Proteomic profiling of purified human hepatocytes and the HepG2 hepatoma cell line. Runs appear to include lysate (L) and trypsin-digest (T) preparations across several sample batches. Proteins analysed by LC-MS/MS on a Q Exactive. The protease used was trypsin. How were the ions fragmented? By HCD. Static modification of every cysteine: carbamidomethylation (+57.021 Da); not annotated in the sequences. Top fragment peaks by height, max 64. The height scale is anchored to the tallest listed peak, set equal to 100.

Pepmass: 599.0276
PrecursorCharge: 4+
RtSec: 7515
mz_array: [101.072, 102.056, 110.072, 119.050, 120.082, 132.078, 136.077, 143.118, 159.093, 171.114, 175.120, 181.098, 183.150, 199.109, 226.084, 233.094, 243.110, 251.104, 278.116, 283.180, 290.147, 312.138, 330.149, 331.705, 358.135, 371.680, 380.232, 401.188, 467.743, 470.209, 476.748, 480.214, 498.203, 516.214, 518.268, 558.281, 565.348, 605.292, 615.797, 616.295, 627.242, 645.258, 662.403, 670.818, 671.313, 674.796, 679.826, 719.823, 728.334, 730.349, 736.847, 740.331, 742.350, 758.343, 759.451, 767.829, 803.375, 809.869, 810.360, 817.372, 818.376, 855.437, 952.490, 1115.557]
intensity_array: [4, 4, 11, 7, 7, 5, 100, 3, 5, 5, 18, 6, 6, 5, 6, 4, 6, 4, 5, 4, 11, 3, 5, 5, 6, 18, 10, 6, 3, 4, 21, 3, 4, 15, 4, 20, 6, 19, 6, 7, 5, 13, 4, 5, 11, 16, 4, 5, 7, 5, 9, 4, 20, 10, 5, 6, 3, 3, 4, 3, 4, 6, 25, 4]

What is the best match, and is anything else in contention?
PTMADELYNQDYPIHSVEDR
Assignment confidence: almost certain, 99%

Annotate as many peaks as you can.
[(136.08, "imm. Y"), (952.49, "y(8)"), (476.75, "y(8)^2"), (558.28, "y(9)^2"), (742.35, "y(6)"), (605.29, "y(5)"), (175.12, "y(1)"), (371.68, "y(6)^2"), (516.21, "b(5)"), (645.26, "b(6)"), (110.07, "imm. H"), (671.31, "y(11)-NH3^2"), (290.15, "y(2)"), (758.34, "b(7)"), (736.85, "y(12)^2"), (616.30, "y(10)^2 13C"), (728.33, "y(12)-NH3^2"), (358.14, "internal NQD"), (615.80, "y(10)^2"), (243.11, "internal NQ"), (401.19, "b(4)"), (181.10, "b(2)-H2O"), (855.44, "y(7)"), (627.24, "b(6)-H2O"), (199.11, "b(2)"), (730.35, "a(7)"), (670.82, "y(11)-H2O^2"), (278.12, "internal YN"), (171.11, "a(2)"), (330.15, "b(3)"), (679.83, "y(11)^2"), (498.20, "b(5)-H2O"), (102.06, "imm. E"), (740.33, "b(7)-H2O"), (101.07, "imm. Q"), (818.38, "y(13)^2"), (1115.56, "y(9)"), (312.14, "b(3)-H2O"), (467.74, "y(8)-H2O^2"), (809.87, "y(13)-NH3^2")]

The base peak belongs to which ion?
Ion: imm. Y. m/z: 136.077. Corresponds to the immonium ion of tyrosine.